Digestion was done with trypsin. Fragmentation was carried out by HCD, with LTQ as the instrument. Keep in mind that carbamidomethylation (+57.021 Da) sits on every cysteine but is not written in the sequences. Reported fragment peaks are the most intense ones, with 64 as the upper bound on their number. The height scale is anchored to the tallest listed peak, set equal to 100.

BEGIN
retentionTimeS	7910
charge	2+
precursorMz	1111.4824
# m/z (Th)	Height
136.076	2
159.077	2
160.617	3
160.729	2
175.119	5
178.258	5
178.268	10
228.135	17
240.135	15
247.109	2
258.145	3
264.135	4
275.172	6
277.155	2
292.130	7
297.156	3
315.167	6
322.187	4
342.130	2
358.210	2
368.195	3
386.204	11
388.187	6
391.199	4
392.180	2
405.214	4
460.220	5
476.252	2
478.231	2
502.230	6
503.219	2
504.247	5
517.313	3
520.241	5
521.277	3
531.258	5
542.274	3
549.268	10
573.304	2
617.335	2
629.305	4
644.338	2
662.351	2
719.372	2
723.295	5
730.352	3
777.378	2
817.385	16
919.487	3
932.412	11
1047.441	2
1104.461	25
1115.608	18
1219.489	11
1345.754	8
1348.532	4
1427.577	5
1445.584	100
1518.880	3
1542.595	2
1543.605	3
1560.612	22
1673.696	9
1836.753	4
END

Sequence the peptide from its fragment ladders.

A precursor at m/z 1111.4824 with charge 2+ means a neutral mass of 2220.950 Da.

From the C-terminus, the y series, with water plus one proton (19.018) as its origin:
y1 175.119: +156.101 = R
y2 322.187: +147.068 = F
y4 542.274: +220.087 = a gap that fits G + Y (order open)
y5 629.305: +87.031 = S
y6 730.352: +101.047 = T
y7 817.385: +87.033 = S
y8 932.412: +115.027 = D
y9 1047.441: +115.029 = D
y10 1104.461: +57.020 = G
y11 1219.489: +115.028 = D
y12 1348.532: +129.043 = E
y13 1445.584: +97.052 = P
y14 1560.612: +115.028 = D
y15 1673.696: +113.084 = L/I
y16 1836.753: +163.057 = Y
Spacing between the final y ion and MH+: 385.20 = a gap of unknown composition

b series, N-terminal residue first, counted from a proton (1.007):
b2 159.077: +158.070 = a gap that fits A + S, or G + T (order open)
b3 258.145: +99.068 = V
b4 386.204: +128.059 = Q
b5 549.268: +163.064 = Y
b6 662.351: +113.083 = L/I
b7 777.378: +115.027 = D

So far the sequence reads [158.070 Da]VQYLDPEDGDDSTS[220.087 Da]FR, with masses in place of the unread parts. L is written for L/I.

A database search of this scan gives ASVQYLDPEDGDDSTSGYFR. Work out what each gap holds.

AS weighs 158.069, for the gap of 158.070.
GY weighs 220.085, for the gap of 220.087.
Whole peptide: calculated 2220.945 Da, measured 2220.950.

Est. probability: 0.99
Marked peaks:
| m/z | ion |
|---|---|
| 136.076 | Imm-Y |
| 159.077 | b2 |
| 175.119 | y1 |
| 228.135 | VQ internal |
| 240.135 | b3-H2O |
| 258.145 | b3 |
| 264.135 | QY-CO internal |
| 277.155 | YL internal |
| 292.130 | QY internal |
| 297.156 | SVQ-H2O internal |
| 315.167 | SVQ internal |
| 322.187 | y2 |
| 342.130 | DPE internal |
| 358.210 | a4 |
| 368.195 | b4-H2O |
| 386.204 | b4 |
| 391.199 | VQY internal |
| 392.180 | YLD internal |
| 405.214 | QYL internal |
| 478.231 | SVQY internal |
| 520.241 | QYLD internal |
| 531.258 | b5-H2O |
| 542.274 | y4 |
| 549.268 | b5 |
| 629.305 | y5 |
| 644.338 | b6-H2O |
| 662.351 | b6 |
| 723.295 | y13^2 |
| 730.352 | y6 |
| 777.378 | b7 |
| 817.385 | y7 |
| 932.412 | y8 |
| 1047.441 | y9 |
| 1104.461 | y10 |
| 1219.489 | y11 |
| 1348.532 | y12 |
| 1427.577 | y13-H2O |
| 1445.584 | y13 |
| 1542.595 | y14-H2O |
| 1543.605 | y14-H2O iso1 |
| 1560.612 | y14 |
| 1673.696 | y15 |
| 1836.753 | y16 |